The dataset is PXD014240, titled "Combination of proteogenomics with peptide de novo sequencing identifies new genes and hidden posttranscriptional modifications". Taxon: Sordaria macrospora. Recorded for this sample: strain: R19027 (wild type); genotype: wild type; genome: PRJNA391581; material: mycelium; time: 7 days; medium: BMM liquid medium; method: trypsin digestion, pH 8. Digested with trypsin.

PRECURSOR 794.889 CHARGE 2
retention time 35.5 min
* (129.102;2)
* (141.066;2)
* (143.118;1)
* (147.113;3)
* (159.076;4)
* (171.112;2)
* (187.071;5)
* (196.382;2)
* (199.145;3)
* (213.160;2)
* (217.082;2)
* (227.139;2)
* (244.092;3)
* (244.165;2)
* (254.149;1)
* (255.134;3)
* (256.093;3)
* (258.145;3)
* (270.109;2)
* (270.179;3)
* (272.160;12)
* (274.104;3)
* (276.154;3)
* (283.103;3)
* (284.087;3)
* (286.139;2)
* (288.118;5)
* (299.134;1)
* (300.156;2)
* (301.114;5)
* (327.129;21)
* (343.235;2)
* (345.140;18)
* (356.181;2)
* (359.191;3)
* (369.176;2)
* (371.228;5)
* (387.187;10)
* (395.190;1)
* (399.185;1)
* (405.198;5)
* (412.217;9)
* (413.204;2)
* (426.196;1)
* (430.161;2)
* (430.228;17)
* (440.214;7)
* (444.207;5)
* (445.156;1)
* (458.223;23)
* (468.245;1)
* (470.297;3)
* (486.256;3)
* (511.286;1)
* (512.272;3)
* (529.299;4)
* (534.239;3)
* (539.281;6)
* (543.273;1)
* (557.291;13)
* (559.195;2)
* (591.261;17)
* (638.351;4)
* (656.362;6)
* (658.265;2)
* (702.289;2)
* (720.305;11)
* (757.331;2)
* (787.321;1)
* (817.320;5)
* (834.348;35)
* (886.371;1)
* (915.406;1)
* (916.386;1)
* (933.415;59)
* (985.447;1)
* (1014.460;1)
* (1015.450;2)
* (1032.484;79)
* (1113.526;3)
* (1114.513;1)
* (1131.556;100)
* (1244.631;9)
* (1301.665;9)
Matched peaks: 147.113 is y1 +K | 276.154 is y2 +E | 405.198 is y3 +E | 534.239 is y4 +E | 591.261 is y5 +G | 720.305 is y6 +E | 834.348 is y7 +N | 933.415 is y8 +V | 1032.484 is y9 +V | 1131.556 is y10 +V | 1244.631 is y11 +I | 1301.665 is y12 +G | 187.071 is b2 +AD | 288.118 is b3 +T | 345.140 is b4 +G | 458.223 is b5 +I | 557.291 is b6 +V | 656.362 is b7 +V | 129.102 is y1-H2O | 258.145 is y2-H2O | 387.187 is y3-H2O | 702.289 is y6-H2O | 817.320 is y7-NH3 | 915.406 is y8-H2O | 916.386 is y8-NH3 | 1015.450 is y9-NH3 | 270.109 is b3-H2O | 327.129 is b4-H2O | 440.214 is b5-H2O | 539.281 is b6-H2O | 638.351 is b7-H2O | 159.076 is a2 | 430.228 is a5 | 529.299 is a6 | 143.118 is int GI-CO | 171.112 is int GI | 199.145 is int VV | 213.160 is int IV | 217.082 is int DT | 244.092 is int NE | 254.149 is int TGI-H2O | 256.093 is int DTG-H2O | 270.179 is int GIV | 272.160 is int TGI | 274.104 is int DTG | 283.103 is int NEG-H2O | 301.114 is int NEG | 371.228 is int TGIV | 445.156 is int EGEE
Sequences that fit:
#1 ADTGIVVVNEGEEEK - near certain
Modified residues: none; Calculated mass: 1587.7628 Da; Matched intensity: 88%; Protein: Uncharacterized protein (SMACR_00428, A0A8S8ZR55); Protein positions: 290-304; Precursor neutral mass: 1587.763 Da; Stretches of unproven order: A1-D2